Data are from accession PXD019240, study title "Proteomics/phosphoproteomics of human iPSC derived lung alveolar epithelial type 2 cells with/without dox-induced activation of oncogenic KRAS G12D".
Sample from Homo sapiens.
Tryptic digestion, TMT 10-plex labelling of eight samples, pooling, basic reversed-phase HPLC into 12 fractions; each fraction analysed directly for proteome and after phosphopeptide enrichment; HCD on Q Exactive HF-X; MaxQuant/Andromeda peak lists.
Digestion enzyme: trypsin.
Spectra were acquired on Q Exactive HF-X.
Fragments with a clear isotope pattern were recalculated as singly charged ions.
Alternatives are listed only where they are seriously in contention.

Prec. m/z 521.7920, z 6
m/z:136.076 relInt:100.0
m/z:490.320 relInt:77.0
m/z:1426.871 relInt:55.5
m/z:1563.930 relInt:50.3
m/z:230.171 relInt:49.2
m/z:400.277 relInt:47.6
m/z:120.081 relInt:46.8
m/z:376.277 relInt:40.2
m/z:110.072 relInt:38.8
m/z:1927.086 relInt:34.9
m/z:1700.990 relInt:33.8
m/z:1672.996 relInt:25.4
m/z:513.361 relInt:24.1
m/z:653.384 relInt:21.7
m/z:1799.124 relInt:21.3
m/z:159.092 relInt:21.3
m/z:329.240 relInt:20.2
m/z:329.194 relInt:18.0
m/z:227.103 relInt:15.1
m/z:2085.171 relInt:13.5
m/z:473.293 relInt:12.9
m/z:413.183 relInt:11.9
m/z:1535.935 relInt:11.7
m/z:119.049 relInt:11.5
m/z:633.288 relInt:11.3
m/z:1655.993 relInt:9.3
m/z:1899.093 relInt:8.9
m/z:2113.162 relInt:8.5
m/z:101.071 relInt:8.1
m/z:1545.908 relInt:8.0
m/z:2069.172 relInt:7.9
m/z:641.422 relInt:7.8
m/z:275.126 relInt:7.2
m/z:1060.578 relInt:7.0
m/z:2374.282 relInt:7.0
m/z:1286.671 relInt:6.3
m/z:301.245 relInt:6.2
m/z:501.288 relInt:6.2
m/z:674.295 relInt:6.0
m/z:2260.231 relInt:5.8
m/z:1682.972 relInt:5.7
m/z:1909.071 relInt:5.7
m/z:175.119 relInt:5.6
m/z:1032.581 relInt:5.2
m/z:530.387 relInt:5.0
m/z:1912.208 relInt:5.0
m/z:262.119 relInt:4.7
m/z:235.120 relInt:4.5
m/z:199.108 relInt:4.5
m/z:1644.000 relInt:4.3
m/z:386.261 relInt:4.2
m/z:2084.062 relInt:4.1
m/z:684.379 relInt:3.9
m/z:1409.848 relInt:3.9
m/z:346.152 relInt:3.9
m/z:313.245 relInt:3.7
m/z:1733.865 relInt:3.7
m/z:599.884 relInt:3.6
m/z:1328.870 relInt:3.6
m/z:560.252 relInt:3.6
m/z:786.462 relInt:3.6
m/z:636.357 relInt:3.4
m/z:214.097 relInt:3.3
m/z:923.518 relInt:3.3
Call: [TMT6plex]-VALQAEK[TMT6plex]LDHHPEWFNVYNK[TMT6plex]
Est. probability: 0.99
Modified residues: a TMT 6/10/11-plex tag on the N-terminus, a TMT 6/10/11-plex tag on K7 and a TMT 6/10/11-plex tag on K20; Elemental formula: C137[13C]12H224N33[15N]3O37; Error: +0.5 ppm; Bond coverage: 15 of 19; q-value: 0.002; Source protein: Pterin-4-alpha-carbinolamine dehydratase (PCBD1, P61457); Position in protein: 53-72
Assignments: immonium Q (101.071), immonium H (110.072), immonium F (120.081), immonium Y (136.076), immonium W (159.092), int PE-CO (199.108), int PE (227.103), intact tag (230.171), int HP (235.120), int FN (262.119), int HH (275.126), a1+ (301.245), b1+ (329.240), y1+ (376.277), b2+ (400.277), int PEW (413.183), y2-NH3+ (473.293), y2+ (490.320), b3+ (513.361), int PEWF (560.252), b7++ (599.884), y3-NH3+ (636.357), b4+ (641.422), y3+ (653.384), int PEWFN (674.295), b9-NH3+ (1409.848), b9+ (1426.871), a10+ (1535.935), b10-H2O+ (1545.908), b10+ (1563.930), a11+ (1672.996), b11-H2O+ (1682.972), b11+ (1700.990), a13+ (1899.093), b13-H2O+ (1909.071), b13+ (1927.086), a14+ (2085.171), b14+ (2113.162), b15+ (2260.231), b16+ (2374.282)